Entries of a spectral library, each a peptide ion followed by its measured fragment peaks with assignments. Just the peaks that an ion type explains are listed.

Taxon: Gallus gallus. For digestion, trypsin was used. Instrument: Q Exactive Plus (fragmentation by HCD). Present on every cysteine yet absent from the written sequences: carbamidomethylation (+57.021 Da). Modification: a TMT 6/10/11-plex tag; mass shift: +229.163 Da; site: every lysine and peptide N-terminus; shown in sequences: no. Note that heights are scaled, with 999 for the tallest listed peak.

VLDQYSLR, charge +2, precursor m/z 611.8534
101.072 92 immonium Q
112.087 99 immonium R-NH3
136.076 479 immonium Y
158.092 203 y1-NH3
173.128 110 internal SL-CO
175.119 810 y1
201.123 69 internal SL
230.170 823 whole tag
244.092 67 internal DQ
271.175 103 y2-NH3
288.202 68 y2
301.243 329 a1
329.238 500 b1
358.208 115 y3-NH3
442.322 135 b2
538.295 60 y4
557.350 866 b3
648.344 115 y5-H2O
649.324 89 y5-NH3
657.416 82 a4
666.356 999 y5
685.406 498 b4
781.382 94 y6
848.470 226 b5
894.466 389 y7
917.487 174 b6-H2O
935.506 351 b6
1030.566 93 b7-H2O
Reliability: 0.99

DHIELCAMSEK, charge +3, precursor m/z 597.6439
102.055 91 immonium E
104.053 78 immonium M
110.071 242 immonium H
133.043 201 immonium C(cam)
230.170 871 whole tag
298.172 231 b3^2+
345.159 47 internal LCA
345.197 143 b1
353.692 46 b4-H2O^2+
362.195 54 y4^2+
362.694 999 b4^2+
376.275 710 y1
419.237 352 b5^2+
482.255 742 b2
499.248 118 b6^2+
505.317 224 y2
567.350 55 a3
592.351 679 y3
595.339 184 b3
723.386 395 y4
794.419 207 y5
809.470 65 a5
819.457 50 b5-H2O
837.463 180 b5
954.453 102 y6
Reliability: 0.99

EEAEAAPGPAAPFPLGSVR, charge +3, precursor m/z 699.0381
102.055 21 immonium E
120.081 87 immonium F
141.102 101 internal AP-CO
155.081 216 internal PG
169.097 210 internal AP
175.119 112 y1
183.149 45 internal PL-CO
211.144 22 internal PL
217.133 134 internal PF-CO
226.118 88 internal APG
230.170 198 whole tag
240.134 110 internal AAP
245.128 78 internal PF
252.134 140 internal PGP
268.165 20 internal PLG
297.155 38 internal AAPG
314.691 60 y6^2+
323.171 231 internal APGP
355.198 23 internal PLGS
359.210 61 b1
394.208 147 internal PGPAA
418.240 57 y4
472.273 24 y9^2+
488.254 117 b2
556.320 26 y11^2+
559.292 107 b3
611.349 48 y6-NH3
628.376 329 y6
660.338 71 a4
688.333 501 b4
759.371 702 b5
775.446 49 y7
812.395 47 b6-H2O
830.408 694 b6
872.497 999 y8
943.536 164 y9
984.483 154 b8
1014.580 88 y10
1111.619 101 y11
1168.646 90 y12
1265.690 78 y13
Reliability: 0.99

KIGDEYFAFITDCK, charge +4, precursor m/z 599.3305
102.055 13 immonium E
120.081 844 immonium F
133.043 41 immonium C(cam)
136.075 59 immonium Y
187.144 13 internal IT-CO
189.087 32 internal TD-CO
197.128 14 internal IT-H2O
215.138 26 internal IT
217.082 44 internal TD
230.170 173 whole tag
233.164 36 internal FI-CO
260.143 14 y2-NH3^2+
261.160 13 internal FI
268.656 61 y2^2+
276.065 13 internal DC
326.170 13 y3^2+
350.758 17 b2^2+
367.688 22 y4-H2O^2+
376.275 325 y1
436.782 269 b4^2+
501.304 312 b5^2+
536.304 395 y2
582.835 702 b6^2+
587.427 19 b1
633.323 11 y3-H2O
651.331 264 y3
656.369 903 b7^2+
691.887 999 b8^2+
734.362 37 y4-H2O
752.377 358 y4
765.420 162 b9^2+
847.454 16 y5-H2O
865.458 33 y5
872.560 18 b4
1012.536 15 y6
1164.657 24 b6
Reliability: 0.99

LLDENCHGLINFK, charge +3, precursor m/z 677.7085
102.055 60 immonium E
110.071 999 immonium H
120.081 343 immonium F
133.043 131 immonium C(cam)
195.087 75 internal HG
230.170 653 whole tag
315.258 35 a1
343.253 130 b1
376.275 561 y1
456.336 82 b2
523.343 256 y2
529.325 58 y7^2+
556.273 215 b7^2+
571.365 264 b3
576.273 56 b8-NH3^2+
584.783 642 b8^2+
620.360 35 y3-NH3
637.385 495 y3
641.323 142 b9^2+
697.872 39 b10^2+
700.407 152 b4
750.471 355 y4
754.888 61 b11^2+
786.452 56 a5
814.447 248 b5
863.558 91 y5
920.575 308 y6
946.484 179 a6
974.479 349 b6
Reliability: 0.99

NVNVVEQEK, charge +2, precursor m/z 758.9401
186.124 24 internal VN-CO
214.117 39 internal VN
230.169 999 whole tag
258.108 19 internal EQ
313.186 27 internal VNV
316.218 135 a1
344.212 737 b1
359.251 22 y1-NH3
376.274 441 y1
415.285 311 a2
443.280 410 b2
487.306 25 y2-H2O
505.316 205 y2
529.329 57 a3
557.323 606 b3
615.366 47 y3-H2O
616.348 69 y3-NH3
628.395 239 a4
633.375 384 y3
656.391 570 b4
738.426 26 b5-NH3
744.404 79 y4-H2O
745.393 29 y4-NH3
749.932 203 precursor-H2O^2+
750.425 769 precursor-NH3^2+
755.459 431 b5
762.416 428 y4
856.502 42 a6
861.485 505 y5
884.501 321 b6
960.552 194 y6
984.568 26 a7
995.527 23 b7-NH3
1012.557 159 b7
1057.562 48 y7-NH3
1074.597 389 y7
1113.604 37 a8
1124.570 30 b8-NH3
1141.602 157 b8
1173.667 196 y8
Reliability: 0.99